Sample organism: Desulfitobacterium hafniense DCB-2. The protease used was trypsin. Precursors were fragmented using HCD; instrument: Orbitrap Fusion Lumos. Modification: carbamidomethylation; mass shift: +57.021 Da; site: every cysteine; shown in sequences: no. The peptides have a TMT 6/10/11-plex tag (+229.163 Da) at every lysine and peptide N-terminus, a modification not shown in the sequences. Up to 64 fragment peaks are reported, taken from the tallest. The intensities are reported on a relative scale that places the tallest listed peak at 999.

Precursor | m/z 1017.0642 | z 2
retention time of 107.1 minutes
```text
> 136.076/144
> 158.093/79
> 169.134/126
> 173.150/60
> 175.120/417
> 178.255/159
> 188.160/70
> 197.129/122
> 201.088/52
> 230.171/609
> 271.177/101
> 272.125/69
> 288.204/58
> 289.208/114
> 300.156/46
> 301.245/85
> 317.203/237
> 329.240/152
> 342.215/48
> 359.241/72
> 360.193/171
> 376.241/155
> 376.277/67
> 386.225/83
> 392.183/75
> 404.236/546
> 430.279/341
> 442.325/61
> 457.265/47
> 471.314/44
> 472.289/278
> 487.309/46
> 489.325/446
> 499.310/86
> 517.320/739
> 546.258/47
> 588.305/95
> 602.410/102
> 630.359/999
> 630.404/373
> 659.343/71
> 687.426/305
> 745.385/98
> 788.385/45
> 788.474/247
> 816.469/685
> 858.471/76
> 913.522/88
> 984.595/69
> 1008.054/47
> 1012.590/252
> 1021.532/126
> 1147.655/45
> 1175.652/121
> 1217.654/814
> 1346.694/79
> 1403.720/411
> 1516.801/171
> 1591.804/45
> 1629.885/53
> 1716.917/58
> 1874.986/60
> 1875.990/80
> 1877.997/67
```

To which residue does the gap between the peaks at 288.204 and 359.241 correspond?
Observed 71.037, residue mass 71.037, matched to alanine (A).

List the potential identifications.
SSLIGEPVYIDAEAALR, near certain, 99%

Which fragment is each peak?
[(175.120, "y1+"), (288.204, "y2+"), (359.241, "y3+"), (430.279, "y4+"), (630.359, "y6+"), (745.385, "y7+"), (858.471, "y8+"), (1021.532, "y9+"), (1217.654, "y11+"), (1346.694, "y12+"), (1403.720, "y13+"), (1516.801, "y14+"), (1629.885, "y15+"), (1716.917, "y16+"), (317.203, "b1+"), (404.236, "b2+"), (517.320, "b3+"), (630.404, "b4+"), (687.426, "b5+"), (816.469, "b6+"), (913.522, "b7+"), (1012.590, "b8+"), (1175.652, "b9+"), (158.093, "y1-NH3+"), (271.177, "y2-NH3+"), (342.215, "y3-NH3+"), (386.225, "b2-H2O+"), (499.310, "b3-H2O+"), (289.208, "a1+"), (376.241, "a2+"), (489.325, "a3+"), (602.410, "a4+"), (788.474, "a6+"), (984.595, "a8+"), (1147.655, "a9+"), (1008.054, "parent-H2O++"), (169.134, "PV-CO internal"), (197.129, "PV internal"), (201.088, "AE internal"), (272.125, "AEA internal"), (300.156, "IGE internal"), (360.193, "PVY internal"), (392.183, "YID internal"), (588.305, "PVYID internal"), (659.343, "PVYIDA internal"), (136.076, "immonium Y"), (230.171, "cleaved tag")]

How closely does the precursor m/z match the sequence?
Calculated m/z 1017.0595 implies an error of +4.7 ppm.